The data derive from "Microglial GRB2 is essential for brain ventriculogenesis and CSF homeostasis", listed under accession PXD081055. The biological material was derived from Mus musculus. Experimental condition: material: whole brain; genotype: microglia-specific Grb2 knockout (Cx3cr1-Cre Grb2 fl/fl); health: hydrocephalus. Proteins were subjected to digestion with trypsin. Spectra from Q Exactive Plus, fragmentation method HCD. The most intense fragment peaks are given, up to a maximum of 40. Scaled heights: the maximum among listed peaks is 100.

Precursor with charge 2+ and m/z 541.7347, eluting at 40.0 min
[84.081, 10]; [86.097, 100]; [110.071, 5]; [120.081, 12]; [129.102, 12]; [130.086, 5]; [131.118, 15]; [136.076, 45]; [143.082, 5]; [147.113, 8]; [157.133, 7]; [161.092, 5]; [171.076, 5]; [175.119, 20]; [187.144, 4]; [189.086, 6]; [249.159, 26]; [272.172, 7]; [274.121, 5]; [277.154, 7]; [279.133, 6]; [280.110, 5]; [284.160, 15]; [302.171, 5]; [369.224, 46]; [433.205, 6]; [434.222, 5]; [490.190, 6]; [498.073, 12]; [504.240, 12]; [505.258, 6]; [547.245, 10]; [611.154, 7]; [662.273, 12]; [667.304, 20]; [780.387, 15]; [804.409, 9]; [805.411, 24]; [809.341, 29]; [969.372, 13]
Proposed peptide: IC(cam)FDENER (99%)
PTMs: carbamidomethylation on C2
Formula: C44H67N13O17S
Mass error: +4.6 ppm
Matched intensity: 35%
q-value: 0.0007
Stretches of unproven order: E5-E7
Marked peaks:
mz,ion
175.119,y1
547.245,y4
662.273,y5
809.341,y6
969.372,y7
274.121,b2
86.097,imm L/I
120.081,imm F
Probable second peptide in the scan: STILYAGNDK [z=2] - y1 147.113, b2 189.086, b3 302.171, y4 433.205, y5 504.240, y6 667.304, y7 780.387